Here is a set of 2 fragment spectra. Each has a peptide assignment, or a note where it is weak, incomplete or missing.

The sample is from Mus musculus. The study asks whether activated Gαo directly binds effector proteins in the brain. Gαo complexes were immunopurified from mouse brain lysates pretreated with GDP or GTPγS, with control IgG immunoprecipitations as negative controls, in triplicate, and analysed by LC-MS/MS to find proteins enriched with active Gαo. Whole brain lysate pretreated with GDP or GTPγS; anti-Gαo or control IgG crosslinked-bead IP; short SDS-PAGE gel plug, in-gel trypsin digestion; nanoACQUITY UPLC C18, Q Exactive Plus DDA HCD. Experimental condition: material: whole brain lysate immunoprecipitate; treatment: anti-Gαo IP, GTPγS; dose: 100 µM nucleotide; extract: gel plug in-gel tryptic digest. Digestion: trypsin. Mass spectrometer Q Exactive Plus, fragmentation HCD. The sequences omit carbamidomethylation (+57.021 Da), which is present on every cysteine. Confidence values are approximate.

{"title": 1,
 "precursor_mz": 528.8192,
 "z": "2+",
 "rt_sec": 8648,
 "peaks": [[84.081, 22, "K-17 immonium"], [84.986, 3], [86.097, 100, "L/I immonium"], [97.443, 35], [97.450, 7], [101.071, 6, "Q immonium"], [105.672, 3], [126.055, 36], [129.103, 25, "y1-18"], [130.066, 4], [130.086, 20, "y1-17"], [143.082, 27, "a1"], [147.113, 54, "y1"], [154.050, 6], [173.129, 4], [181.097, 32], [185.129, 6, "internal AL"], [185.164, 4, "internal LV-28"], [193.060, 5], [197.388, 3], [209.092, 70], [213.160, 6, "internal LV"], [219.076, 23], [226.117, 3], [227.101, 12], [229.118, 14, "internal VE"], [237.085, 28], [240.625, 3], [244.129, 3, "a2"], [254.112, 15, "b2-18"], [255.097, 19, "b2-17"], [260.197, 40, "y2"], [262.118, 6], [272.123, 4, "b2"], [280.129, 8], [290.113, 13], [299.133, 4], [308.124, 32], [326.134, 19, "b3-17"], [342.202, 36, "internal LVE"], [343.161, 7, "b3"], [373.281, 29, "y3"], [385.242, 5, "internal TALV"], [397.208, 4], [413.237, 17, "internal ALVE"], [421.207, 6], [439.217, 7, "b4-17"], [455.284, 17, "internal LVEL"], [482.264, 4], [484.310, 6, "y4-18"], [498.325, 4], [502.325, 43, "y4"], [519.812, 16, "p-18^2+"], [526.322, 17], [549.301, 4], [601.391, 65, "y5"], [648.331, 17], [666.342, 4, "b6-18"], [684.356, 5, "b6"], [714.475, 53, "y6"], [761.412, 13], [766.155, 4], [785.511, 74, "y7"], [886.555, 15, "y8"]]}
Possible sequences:
1) (+42.01)-QTALVELLK | likely

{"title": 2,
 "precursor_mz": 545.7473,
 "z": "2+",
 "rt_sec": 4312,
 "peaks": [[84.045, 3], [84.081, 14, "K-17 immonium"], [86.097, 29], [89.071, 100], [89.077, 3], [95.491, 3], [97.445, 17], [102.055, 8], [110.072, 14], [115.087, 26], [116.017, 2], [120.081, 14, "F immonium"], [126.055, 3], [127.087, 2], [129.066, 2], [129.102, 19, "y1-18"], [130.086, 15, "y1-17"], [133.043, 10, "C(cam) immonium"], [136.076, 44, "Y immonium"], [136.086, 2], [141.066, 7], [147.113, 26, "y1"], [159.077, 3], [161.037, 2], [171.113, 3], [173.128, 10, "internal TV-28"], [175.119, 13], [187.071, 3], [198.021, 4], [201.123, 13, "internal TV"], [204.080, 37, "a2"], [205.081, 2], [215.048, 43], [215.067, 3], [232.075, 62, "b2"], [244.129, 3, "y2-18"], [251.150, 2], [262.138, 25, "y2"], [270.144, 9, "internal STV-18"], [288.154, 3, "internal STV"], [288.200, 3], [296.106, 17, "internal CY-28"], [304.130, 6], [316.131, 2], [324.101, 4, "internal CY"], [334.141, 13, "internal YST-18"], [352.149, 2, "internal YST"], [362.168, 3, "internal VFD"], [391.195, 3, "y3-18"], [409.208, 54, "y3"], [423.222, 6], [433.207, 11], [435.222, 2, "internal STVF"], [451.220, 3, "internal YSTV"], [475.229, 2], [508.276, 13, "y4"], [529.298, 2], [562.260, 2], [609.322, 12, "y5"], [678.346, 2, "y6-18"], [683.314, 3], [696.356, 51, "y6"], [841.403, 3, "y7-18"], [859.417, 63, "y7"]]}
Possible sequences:
1) ACYSTVFDK | confident
Modified residues: only the fixed ones
Chemical formula: C48H71N11O16S
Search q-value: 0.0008
Peptide ends: one end was not made by the enzyme